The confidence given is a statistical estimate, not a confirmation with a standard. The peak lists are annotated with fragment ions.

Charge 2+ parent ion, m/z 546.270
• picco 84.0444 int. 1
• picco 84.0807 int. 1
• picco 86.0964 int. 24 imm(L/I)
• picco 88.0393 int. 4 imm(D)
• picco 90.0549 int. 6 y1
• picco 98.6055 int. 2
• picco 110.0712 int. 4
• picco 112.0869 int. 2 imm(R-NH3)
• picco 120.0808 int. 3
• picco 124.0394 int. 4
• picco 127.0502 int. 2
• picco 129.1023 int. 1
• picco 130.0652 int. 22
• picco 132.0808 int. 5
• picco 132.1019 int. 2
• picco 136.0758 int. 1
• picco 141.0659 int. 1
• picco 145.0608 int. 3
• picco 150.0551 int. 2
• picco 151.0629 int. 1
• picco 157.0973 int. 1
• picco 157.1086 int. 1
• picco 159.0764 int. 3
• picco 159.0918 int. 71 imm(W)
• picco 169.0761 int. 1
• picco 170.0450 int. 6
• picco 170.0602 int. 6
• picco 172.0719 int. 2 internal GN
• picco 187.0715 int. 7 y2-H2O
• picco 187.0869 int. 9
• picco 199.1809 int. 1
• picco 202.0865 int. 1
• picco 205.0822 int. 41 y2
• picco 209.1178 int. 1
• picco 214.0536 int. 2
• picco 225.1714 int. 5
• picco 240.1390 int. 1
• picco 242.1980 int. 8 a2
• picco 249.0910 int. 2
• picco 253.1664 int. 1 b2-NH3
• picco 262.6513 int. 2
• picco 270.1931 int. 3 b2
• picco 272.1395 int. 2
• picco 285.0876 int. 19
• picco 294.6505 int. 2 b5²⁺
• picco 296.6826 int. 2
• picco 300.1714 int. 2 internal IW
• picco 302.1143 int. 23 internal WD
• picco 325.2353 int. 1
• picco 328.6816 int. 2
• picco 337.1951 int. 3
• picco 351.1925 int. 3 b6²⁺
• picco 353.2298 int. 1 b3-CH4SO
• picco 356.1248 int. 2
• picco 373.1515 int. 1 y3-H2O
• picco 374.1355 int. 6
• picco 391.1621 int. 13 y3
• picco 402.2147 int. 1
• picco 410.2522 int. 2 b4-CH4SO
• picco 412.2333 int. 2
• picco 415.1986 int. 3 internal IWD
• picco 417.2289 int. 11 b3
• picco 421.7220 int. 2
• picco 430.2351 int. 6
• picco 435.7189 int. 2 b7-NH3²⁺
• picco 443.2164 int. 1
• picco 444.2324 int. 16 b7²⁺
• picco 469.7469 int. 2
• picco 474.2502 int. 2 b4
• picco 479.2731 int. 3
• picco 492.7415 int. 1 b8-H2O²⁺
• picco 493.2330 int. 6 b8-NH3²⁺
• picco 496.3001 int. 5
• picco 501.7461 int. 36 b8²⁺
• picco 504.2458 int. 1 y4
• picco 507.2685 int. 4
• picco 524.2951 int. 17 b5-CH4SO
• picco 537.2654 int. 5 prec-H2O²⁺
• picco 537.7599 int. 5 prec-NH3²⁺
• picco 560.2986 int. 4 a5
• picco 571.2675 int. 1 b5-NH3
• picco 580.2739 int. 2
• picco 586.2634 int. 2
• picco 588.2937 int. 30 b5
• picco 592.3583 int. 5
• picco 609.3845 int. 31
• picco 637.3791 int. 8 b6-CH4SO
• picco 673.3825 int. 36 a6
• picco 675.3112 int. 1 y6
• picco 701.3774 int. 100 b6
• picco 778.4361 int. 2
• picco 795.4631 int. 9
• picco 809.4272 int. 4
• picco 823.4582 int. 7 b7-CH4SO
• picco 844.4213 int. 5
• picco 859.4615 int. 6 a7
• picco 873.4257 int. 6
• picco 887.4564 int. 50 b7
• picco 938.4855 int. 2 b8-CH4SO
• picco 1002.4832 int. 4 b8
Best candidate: RIM(+15.99)GNIWDA
Probability correct: 99%
Could also be: none
Mods: oxidation on M3
Chemical formula: C47H74N14O14S
Monoisotopic mass: 1090.5230 Da
Backbone bonds with an ion: 7 of 8
Source protein: Nuclear pore complex protein Nup155 (NUP155, O75694)
Protein positions: 672-680
Stretches of unproven order: R1-I2

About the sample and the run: Sampled organism(s): Homo sapiens. Sample conditions: run type: fraction series; strain: SK-N-MC expressing HLA-A*02:01; material: cells; health: Ewing sarcoma; treatment: interferon gamma; dose: 100 IU/mL; time: 24 h; extract: HLA class I peptides (bb7.2 immunoprecipitation); fraction: 4. Protease: none. MS/MS on Orbitrap Fusion, fragmentation by HCD.